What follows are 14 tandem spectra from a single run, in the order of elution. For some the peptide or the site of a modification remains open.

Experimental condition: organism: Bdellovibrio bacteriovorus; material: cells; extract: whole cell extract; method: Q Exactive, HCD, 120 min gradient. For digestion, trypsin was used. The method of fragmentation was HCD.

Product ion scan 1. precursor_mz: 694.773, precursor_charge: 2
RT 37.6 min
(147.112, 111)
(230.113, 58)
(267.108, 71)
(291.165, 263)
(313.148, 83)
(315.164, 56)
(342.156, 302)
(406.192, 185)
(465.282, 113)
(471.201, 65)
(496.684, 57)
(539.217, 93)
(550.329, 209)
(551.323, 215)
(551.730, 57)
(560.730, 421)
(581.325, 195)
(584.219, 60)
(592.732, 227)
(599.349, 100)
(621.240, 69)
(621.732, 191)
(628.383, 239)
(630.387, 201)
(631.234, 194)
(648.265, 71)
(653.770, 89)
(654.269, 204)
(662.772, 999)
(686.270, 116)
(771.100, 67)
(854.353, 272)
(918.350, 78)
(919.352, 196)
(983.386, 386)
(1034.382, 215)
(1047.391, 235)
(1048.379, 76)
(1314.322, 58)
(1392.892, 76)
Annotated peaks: {"y1": 147.112, "y3": 291.165, "b3": 342.156, "y4": 406.192, "b4": 471.201, "y10-CH4SO^2": 560.730, "y10-NH3^2": 584.219, "y10^2": 592.732, "y11^2": 621.240, "b11^2": 621.732, "precursor-CH4SO^2": 662.772, "precursor-NH3^2": 686.270, "y8-CH4SO": 854.353, "y8": 918.350, "b8-CH4SO": 919.352, "b9-CH4SO": 1034.382, "y9": 1047.391}
Proposed sequence: FGHEEVM[+15.9949]DDGSK and a sodium ion in place of a proton (+21.982 Da), position not fixed by the fragments (good)
Protein match: Cytochrome c oxidase subunit 2 (ctaC, Q6MR15)

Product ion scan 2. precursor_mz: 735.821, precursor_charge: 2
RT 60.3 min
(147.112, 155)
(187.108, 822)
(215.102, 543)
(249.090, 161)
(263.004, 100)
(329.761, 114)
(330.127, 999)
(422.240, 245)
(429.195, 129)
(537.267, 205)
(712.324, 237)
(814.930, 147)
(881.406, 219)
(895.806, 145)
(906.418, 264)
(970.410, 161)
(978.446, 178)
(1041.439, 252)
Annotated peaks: {"y1": 147.112, "a2": 187.108, "b2": 215.102, "internal-M[+15.9949]T": 249.090, "b3": 330.127, "b4": 429.195, "y6": 712.324, "y8": 970.410, "y9": 1041.439}
Proposed sequence: DVDVAEETSEM[+15.9949]TK as its M+1 isotope (firm)
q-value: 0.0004
Protein match: Flagellin (fliC3, Q6H8R4)

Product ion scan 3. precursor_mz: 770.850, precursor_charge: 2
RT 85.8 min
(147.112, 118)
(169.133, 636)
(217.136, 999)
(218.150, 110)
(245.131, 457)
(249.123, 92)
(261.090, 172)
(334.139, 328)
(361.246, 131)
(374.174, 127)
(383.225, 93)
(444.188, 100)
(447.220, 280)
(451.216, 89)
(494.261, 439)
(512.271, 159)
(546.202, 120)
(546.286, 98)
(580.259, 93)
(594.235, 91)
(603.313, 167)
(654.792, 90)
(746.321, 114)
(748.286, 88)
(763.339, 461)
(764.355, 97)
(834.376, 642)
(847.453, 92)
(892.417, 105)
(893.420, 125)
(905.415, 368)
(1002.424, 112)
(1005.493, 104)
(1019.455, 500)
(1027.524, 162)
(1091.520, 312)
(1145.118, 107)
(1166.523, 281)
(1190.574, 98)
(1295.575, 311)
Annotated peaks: {"y1": 147.112, "a2": 217.136, "y2": 218.150, "b2": 245.131, "internal-ME": 261.090, "b3": 374.174, "y4": 447.220, "y5": 546.286, "y6": 603.313, "y7": 763.339, "y8": 834.376, "y9": 905.415, "y10-NH3": 1002.424, "y10": 1019.455, "y11": 1166.523, "y12": 1295.575}
Proposed sequence: IMEFNAAC[+57.0215]GVNDAK as its M+1 isotope (firm)
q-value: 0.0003
Protein match: Uncharacterized protein (Bd2680, Q6MJT8)

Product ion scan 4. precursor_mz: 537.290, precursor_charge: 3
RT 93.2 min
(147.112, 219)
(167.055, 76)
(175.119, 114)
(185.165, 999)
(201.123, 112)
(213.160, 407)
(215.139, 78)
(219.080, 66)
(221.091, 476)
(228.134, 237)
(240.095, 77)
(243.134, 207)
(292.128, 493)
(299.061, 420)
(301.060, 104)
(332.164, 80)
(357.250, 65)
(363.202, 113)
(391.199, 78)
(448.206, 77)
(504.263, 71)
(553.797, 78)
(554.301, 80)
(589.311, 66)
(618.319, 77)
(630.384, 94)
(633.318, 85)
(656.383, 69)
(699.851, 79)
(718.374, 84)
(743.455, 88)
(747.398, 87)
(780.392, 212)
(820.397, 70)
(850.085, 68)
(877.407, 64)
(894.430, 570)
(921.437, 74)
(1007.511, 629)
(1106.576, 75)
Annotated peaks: {"y1": 147.112, "a2": 185.165, "b2": 213.160, "internal-YG": 221.091, "internal-LN": 228.134, "internal-YGA": 292.128, "internal-VYGA": 391.199, "y4": 448.206, "y8^2": 504.263, "y9^2": 553.797, "y9^2+i": 554.301, "y10^2": 589.311, "y5": 633.318, "y6": 780.392, "y7-NH3": 877.407, "y7": 894.430, "y8": 1007.511, "y9": 1106.576}
Proposed sequence: LVYGAVLNFK[+57.0215]EGDK (fair)

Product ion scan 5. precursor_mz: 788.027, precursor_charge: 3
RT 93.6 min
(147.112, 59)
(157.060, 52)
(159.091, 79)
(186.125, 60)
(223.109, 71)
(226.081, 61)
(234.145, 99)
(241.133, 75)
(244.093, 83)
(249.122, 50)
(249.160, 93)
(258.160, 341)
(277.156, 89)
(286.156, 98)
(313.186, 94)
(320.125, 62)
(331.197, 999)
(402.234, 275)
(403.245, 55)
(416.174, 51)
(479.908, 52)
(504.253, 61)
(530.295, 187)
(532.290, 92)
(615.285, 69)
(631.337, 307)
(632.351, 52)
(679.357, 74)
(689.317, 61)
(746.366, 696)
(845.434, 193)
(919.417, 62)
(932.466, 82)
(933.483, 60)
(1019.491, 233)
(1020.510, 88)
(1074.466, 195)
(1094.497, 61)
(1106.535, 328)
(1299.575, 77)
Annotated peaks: {"y1": 147.112, "imm. W": 159.091, "internal-NE-H2O": 226.081, "y2": 234.145, "internal-NE": 244.093, "a2": 258.160, "b2": 286.156, "y3-H2O": 313.186, "y3": 331.197, "y4": 402.234, "y6": 530.295, "b5": 615.285, "y7": 631.337, "y8": 746.366, "y9": 845.434, "y10": 932.466, "y11": 1019.491, "b9-H2O": 1074.466, "y12": 1106.535}
Proposed sequence: WVSNQFNESYSSSVDTGAAPSK as its M+1 isotope (firm)
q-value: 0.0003
Protein match: HPt domain-containing protein (Bd1818, Q6MM29)

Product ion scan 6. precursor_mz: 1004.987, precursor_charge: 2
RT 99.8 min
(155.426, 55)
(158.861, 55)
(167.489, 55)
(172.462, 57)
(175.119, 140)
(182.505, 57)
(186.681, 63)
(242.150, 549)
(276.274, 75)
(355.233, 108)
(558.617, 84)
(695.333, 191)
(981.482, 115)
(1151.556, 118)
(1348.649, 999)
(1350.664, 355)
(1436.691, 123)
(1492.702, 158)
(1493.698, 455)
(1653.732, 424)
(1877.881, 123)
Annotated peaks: {"y1": 175.119, "b2": 242.150, "b3": 355.233, "y5": 695.333, "y12": 1348.649, "y14": 1492.702, "y14+i": 1493.698}
Proposed sequence: IQLC[+57.0215]GSPTGNANVYEIDR as its M+2 isotope (good)
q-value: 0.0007
Protein match: Lipoprotein (B9G79_08950, A0A1Z3N883)

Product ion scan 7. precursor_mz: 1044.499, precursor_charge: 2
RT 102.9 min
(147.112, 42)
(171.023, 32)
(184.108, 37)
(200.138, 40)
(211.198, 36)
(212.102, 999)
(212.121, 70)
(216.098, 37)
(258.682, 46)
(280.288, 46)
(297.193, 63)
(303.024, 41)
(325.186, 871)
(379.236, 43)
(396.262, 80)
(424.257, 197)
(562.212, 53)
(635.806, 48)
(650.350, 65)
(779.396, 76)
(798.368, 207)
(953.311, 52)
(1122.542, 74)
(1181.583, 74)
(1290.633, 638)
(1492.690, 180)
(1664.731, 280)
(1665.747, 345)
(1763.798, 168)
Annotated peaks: {"y1": 147.112, "a2": 184.108, "b2": 212.102, "internal-SQ": 216.098, "a3": 297.193, "b3": 325.186, "a4": 396.262, "b4": 424.257, "y5": 650.350, "y6": 779.396, "b8": 798.368, "y9": 1122.542, "y11": 1290.633, "y13": 1492.690, "y15": 1664.731, "y15+i": 1665.747, "y16": 1763.798}
Proposed sequence: PNIVGDSDPASQQENEFLK (firm)
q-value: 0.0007
Protein match: Flagellar motor switch protein FliG C-terminal domain-containing protein (B9G79_14110, A0A1Z3NB04)

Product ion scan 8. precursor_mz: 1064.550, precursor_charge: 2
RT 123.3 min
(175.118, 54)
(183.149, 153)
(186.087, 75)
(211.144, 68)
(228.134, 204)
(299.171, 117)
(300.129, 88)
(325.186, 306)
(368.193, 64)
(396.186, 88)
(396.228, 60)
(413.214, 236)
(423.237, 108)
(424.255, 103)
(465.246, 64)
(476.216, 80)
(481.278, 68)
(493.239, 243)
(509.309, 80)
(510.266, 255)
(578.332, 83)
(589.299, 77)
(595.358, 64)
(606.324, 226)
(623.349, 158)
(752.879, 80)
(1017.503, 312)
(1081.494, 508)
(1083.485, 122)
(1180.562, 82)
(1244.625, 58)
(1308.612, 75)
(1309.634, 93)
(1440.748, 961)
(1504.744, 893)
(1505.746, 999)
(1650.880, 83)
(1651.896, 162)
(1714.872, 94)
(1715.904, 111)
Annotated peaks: {"y1": 175.118, "internal-PI-CO": 183.149, "internal-NA": 186.087, "internal-PI": 211.144, "b2": 228.134, "b3": 299.171, "internal-NAN": 300.129, "internal-NPI": 325.186, "b4-NH3": 396.186, "b4": 413.214, "y3": 423.237, "internal-PVQV": 424.255, "b5-NH3": 493.239, "b5": 510.266, "a6": 595.358, "b6-NH3": 606.324, "b6": 623.349, "y13^2": 752.879, "y9-CH4SO": 1017.503, "y9": 1081.494, "y10": 1180.562, "y11-CH4SO": 1244.625, "y11": 1308.612, "y13-CH4SO": 1440.748, "y13": 1504.744, "y13+i": 1505.746, "y15-CH4SO": 1650.880, "y15-CH4SO+i": 1651.896, "y15": 1714.872}
Proposed sequence: LNANPIPVQVPIGM[+15.9949]EDTFR as its M+1 isotope (firm)
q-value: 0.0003
Protein match: Elongation factor G 1 (fusA1, Q6MJ13)

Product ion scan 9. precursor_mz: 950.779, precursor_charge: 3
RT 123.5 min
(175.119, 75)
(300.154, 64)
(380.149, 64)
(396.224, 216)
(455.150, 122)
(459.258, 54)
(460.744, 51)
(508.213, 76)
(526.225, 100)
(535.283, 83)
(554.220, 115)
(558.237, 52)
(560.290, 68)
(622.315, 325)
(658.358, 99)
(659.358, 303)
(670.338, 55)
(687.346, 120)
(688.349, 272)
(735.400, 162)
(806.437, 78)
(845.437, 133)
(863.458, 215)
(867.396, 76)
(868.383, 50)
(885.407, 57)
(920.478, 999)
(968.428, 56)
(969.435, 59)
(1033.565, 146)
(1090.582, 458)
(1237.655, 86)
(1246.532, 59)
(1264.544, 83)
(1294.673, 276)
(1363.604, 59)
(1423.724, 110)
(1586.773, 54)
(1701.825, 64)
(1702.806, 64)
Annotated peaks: {"y1": 175.119, "b5-NH3": 455.150, "y9^2": 460.744, "y4": 535.283, "b6-NH3": 554.220, "y5": 622.315, "y6": 735.400, "y7": 806.437, "y8": 863.458, "b10-H2O": 867.396, "b10-NH3": 868.383, "b10": 885.407, "y9": 920.478, "b11-NH3": 969.435, "y10": 1033.565, "y11": 1090.582, "y12": 1237.655, "b13-H2O": 1246.532, "b13": 1264.544, "y13": 1294.673, "y14": 1423.724, "y15": 1586.773}
Proposed sequence: QNGDGVGGSITYDYEGFGIGGAISSSK[+58.0055]R (fair)

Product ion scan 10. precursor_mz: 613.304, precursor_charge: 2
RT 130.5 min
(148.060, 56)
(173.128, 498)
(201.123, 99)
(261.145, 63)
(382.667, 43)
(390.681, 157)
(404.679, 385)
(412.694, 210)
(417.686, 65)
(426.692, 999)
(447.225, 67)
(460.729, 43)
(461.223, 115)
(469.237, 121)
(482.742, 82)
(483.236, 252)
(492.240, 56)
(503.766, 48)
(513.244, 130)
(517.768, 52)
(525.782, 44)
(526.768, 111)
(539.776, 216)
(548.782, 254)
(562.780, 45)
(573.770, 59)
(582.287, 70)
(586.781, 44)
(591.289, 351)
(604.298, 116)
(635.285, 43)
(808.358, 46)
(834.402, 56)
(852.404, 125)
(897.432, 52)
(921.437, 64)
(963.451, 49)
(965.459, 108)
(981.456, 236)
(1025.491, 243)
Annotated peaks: {"y1": 148.060, "a2": 173.128, "b2": 201.123, "y2": 261.145, "precursor-H2O^2": 604.298, "y8": 897.432, "b10": 965.459, "y10": 1025.491}
Proposed sequence: TVGAGVVTEILE + a calcium ion in place of two protons (+37.947 Da) (site open) (tentative)

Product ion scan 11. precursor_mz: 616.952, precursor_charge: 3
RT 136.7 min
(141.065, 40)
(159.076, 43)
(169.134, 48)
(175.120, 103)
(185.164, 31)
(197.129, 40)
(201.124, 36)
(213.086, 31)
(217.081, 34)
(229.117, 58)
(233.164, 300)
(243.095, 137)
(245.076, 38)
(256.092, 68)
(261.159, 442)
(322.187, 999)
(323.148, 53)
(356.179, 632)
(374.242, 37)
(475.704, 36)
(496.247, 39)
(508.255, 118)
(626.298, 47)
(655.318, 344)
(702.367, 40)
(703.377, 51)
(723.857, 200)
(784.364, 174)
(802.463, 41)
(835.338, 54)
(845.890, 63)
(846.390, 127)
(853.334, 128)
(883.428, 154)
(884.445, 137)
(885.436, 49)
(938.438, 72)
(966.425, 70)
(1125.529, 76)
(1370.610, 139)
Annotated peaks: {"b2-H2O": 141.065, "b2": 159.076, "internal-PV-CO": 169.134, "y1": 175.120, "internal-PV": 197.129, "internal-VE-CO": 201.124, "internal-VE": 229.117, "y2": 322.187, "y4": 508.255, "y5": 655.318, "y6": 784.364, "b8-H2O": 835.338, "y14^2": 845.890, "y14^2+i": 846.390, "b8": 853.334, "y7": 883.428, "b9": 966.425}
Proposed sequence: GTDEPVMTIVEFADFR with a sodium ion in place of a proton (+21.982 Da) (unlocalised) (good)
Protein match: Fused vitamin K epoxide reductase/thioredoxin (B9G79_08610, A0A1Z3N884)

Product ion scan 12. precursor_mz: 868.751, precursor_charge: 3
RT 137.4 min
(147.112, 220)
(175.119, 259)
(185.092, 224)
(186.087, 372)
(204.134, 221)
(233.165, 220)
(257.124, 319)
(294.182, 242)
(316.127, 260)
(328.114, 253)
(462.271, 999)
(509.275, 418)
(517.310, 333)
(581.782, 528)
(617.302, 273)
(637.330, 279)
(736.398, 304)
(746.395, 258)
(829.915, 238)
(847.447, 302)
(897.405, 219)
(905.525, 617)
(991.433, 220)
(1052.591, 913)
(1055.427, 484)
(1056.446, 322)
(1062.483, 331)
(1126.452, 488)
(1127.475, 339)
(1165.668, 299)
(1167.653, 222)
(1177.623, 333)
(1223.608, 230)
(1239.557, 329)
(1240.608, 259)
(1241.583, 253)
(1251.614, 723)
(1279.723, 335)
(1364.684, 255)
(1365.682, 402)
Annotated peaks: {"y1": 147.112, "y2": 294.182, "y4": 462.271, "b10-H2O^2": 581.782, "b11-H2O^2": 617.302, "b6": 746.395, "b7": 847.447, "y9-CH4SO": 991.433, "y9": 1055.427, "b9-NH3": 1062.483, "y10": 1126.452, "a11": 1223.608, "y11": 1239.557, "b11": 1251.614, "b12": 1364.684, "b12+i": 1365.682}
Proposed sequence: VDDRFITTMTAILADESM[+15.9949]DPAFK as its M+1 isotope (good)
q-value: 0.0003
Protein match: Aminopeptidase N (pepN, Q6MK88)

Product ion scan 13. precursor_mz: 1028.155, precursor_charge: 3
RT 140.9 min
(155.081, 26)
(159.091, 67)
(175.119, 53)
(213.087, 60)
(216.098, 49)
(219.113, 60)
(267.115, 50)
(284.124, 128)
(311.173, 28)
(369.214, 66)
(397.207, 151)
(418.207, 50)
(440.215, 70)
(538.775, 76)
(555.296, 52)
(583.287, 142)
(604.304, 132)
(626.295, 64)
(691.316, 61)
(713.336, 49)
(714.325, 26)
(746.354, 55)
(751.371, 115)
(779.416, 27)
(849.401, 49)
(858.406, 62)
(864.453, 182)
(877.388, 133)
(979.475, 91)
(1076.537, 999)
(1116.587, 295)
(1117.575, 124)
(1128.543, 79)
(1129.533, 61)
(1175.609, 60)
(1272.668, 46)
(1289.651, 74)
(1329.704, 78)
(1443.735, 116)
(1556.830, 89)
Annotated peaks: {"internal-PG": 155.081, "imm. W": 159.091, "y1": 175.119, "internal-PD": 213.087, "internal-TN": 216.098, "a2": 267.115, "internal-PGE": 284.124, "internal-PVN": 311.173, "internal-PGEL": 397.207, "y3": 418.207, "internal-PVNE": 440.215, "y9^2": 538.775, "internal-PGELW": 583.287, "y5": 604.304, "internal-PVNEW": 626.295, "b6": 691.316, "y6": 751.371, "a7": 849.401, "y7": 864.453, "b7": 877.388, "y8": 979.475, "y9": 1076.537, "y10": 1175.609, "y11": 1289.651}
Proposed sequence: YMPGELWPVNEWSTTNVPDLFSVNER as its M+2 isotope (good)
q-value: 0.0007
Protein match: phosphatidylserine decarboxylase (B9G79_09780, A0A1Z3N8P4)

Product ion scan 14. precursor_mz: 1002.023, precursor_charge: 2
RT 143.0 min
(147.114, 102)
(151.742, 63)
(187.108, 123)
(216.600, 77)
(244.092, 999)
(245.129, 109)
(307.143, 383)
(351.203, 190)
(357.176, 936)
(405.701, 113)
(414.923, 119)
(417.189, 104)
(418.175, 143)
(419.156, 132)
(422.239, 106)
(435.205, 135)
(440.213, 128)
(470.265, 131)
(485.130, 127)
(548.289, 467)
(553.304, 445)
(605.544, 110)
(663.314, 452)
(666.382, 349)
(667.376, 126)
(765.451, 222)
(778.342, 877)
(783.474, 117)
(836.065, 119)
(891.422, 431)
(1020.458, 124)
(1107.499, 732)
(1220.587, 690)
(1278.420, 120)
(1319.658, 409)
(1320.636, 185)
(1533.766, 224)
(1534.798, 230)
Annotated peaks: {"y1": 147.114, "b2": 244.092, "y2": 307.143, "b3": 357.176, "y3-H2O": 417.189, "y3-NH3": 418.175, "y3": 435.205, "b4": 470.265, "y4": 548.289, "b5-H2O": 553.304, "y5": 663.314, "b6-H2O": 666.382, "b6-NH3": 667.376, "b7-H2O": 765.451, "y6": 778.342, "b7": 783.474, "y7": 891.422, "y8": 1020.458, "y9": 1107.499, "y10": 1220.587, "y11": 1319.658, "y13": 1533.766}
Proposed sequence: DQLLTLVLSEIN[+0.9840]DIQC[+57.0215]K (firm)
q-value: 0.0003
Protein match: PilZ domain-containing protein (Bd2524, Q6MK86)